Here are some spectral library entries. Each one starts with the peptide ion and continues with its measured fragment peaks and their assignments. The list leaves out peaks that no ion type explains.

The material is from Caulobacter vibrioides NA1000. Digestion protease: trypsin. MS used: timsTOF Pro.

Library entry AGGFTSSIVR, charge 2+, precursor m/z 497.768
[
257.16 [2] y2-NH3
274.19 [4] y2
305.16 [11] a4
333.15 [3] b4
387.27 [6] y3
416.19 [1] b5-H2O
434.20 [2] b5
474.30 [21] y4
521.24 [1] b6
543.33 [3] y5-H2O
561.33 [68] y5
644.37 [7] y6-H2O
645.35 [2] y6-NH3
662.38 [100] y6
791.45 [1] y7-H2O
809.45 [14] y7
848.46 [9] y8-H2O
866.47 [14] y8
905.48 [10] y9-H2O
923.49 [15] y9
]
Confidence: near certain

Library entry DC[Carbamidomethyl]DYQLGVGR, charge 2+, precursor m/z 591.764
[
276.06 [18] b2
388.23 [100] y4
391.09 [36] b3
501.32 [51] y5
583.24 [11] p-NH3 2+
612.34 [45] y6-NH3
629.37 [60] y6
682.21 [32] b5
775.40 [16] y7-NH3
795.31 [18] b6
907.46 [93] y8
]
Confidence: near certain

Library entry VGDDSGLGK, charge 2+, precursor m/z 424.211
[
204.13 [4] y2
260.09 [2] int(DSG)
317.22 [9] y3
373.17 [1] int(DSGL)
374.24 [16] y4
375.11 [3] int(GDDS)
415.20 [2] p-H2O 2+
461.27 [25] y5
558.29 [9] y6-H2O
576.30 [25] y6
673.31 [2] y7-H2O
691.33 [32] y7
730.34 [8] y8-H2O
748.35 [100] y8
]
Confidence: near certain